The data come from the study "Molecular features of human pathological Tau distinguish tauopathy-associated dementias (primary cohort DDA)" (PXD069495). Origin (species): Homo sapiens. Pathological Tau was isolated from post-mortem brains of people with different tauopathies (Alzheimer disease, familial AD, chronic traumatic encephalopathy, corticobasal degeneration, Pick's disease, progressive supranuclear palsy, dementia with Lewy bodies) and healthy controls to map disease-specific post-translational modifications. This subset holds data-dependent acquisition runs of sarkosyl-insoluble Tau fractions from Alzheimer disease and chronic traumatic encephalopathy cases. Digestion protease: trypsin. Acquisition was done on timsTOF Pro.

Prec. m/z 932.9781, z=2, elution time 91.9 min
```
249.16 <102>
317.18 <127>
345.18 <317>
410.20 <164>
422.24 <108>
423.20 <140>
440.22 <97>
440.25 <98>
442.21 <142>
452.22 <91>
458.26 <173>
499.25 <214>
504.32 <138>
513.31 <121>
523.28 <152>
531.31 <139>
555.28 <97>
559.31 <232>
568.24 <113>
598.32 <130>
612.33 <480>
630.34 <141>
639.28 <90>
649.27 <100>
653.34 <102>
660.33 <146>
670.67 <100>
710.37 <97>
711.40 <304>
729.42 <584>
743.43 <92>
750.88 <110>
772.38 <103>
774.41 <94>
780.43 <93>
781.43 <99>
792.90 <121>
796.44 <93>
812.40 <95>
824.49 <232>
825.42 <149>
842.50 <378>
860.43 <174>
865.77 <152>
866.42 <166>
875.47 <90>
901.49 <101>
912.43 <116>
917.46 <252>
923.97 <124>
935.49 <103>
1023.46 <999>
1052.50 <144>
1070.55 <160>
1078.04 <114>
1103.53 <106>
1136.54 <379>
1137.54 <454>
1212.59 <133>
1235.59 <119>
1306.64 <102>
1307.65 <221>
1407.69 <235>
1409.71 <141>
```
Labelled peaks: 568.24 [y4], 639.28 [y5], 1023.46 [y8], 1136.54 [y9], 1235.59 [y10], 1306.64 [y11], 1407.69 [y12], 345.18 [b4], 458.26 [b5], 559.31 [b6], 630.34 [b7], 729.42 [b8], 842.50 [b9], 440.25 [b5-H2O], 612.33 [b7-H2O], 711.40 [b8-H2O], 824.49 [b9-H2O], 317.18 [a4], 531.31 [a6], 923.97 [parent-H2O²⁺], 1137.54 [y9 isotope]
Peptide candidates:
- SSGILTAVLPC(pam)LAYDDR: 99%
PTMs: propionamide on C11
Chemical formula: C81H133N21O27S
Theoretical neutral mass: 1863.9400 Da
Intensity explained: 52%
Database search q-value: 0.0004
Taxon: Homo sapiens
Peptide ends: one end was not made by the enzyme